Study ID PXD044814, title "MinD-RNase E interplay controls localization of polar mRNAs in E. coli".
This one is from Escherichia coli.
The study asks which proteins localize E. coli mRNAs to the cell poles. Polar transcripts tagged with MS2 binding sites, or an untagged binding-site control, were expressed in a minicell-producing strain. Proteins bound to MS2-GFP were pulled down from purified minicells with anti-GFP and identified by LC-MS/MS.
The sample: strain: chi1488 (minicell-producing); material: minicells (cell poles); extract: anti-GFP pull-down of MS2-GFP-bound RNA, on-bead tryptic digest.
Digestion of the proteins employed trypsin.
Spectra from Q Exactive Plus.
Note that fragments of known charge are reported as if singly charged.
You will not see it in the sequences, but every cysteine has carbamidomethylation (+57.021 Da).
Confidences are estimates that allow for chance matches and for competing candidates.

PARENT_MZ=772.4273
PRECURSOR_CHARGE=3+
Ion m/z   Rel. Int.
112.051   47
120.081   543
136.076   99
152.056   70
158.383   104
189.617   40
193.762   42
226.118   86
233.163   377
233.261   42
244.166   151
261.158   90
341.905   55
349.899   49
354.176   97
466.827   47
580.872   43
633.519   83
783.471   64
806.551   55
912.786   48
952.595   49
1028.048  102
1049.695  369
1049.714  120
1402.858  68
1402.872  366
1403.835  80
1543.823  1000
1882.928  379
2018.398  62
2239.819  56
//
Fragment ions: 120.081 = imm F; 233.163 = a(2); 1402.872 = y(13); 244.166 = y(2); 1049.714 = y(10); 1028.048 = y(19)++; 136.076 = imm Y; 354.176 = int. PQQ; 261.158 = b(2); 226.118 = int. PQ; 783.471 = y(14)++; 580.872 = y(11)-NH3++
Candidate peptides:
- FLDSTADYPQQPGVVLIKVPK: good, 90%
Calculated monoisotopic mass: 2314.2573 Da | Intensity explained: 44% | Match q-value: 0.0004 | Taxon: Escherichia coli | Stretches of unproven order: F1-L2, D3-D7, P9-Q11, P12-V19, P20-K21